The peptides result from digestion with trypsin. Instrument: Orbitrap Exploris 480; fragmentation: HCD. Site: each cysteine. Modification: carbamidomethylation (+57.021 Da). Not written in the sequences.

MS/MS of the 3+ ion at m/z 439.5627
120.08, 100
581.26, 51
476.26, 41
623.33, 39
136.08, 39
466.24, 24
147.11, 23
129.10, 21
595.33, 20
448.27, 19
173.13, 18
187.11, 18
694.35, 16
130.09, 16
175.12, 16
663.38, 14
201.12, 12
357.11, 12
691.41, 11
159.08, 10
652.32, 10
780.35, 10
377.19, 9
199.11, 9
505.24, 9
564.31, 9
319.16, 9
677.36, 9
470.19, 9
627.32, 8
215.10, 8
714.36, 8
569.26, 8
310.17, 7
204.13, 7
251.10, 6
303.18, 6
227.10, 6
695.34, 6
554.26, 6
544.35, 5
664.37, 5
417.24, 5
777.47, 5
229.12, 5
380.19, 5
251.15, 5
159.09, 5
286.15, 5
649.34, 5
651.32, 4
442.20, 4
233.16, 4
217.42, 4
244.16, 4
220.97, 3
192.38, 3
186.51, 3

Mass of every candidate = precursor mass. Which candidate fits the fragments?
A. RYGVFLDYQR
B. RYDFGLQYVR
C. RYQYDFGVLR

Best fit: A
Count the b and y ions that match: 8 for A, 1 for B and 1 for C.

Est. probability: 99%
Fragment matches: F immonium 120.08, Y immonium 136.08, y1+ 175.12, LD-CO internal 201.12, LD internal 229.12, y2-NH3+ 286.15, y2+ 303.18, b3+ 377.19, a4+ 448.27, y3+ 466.24, b4+ 476.26, y4+ 581.26, a5+ 595.33, b5+ 623.33, y5+ 694.35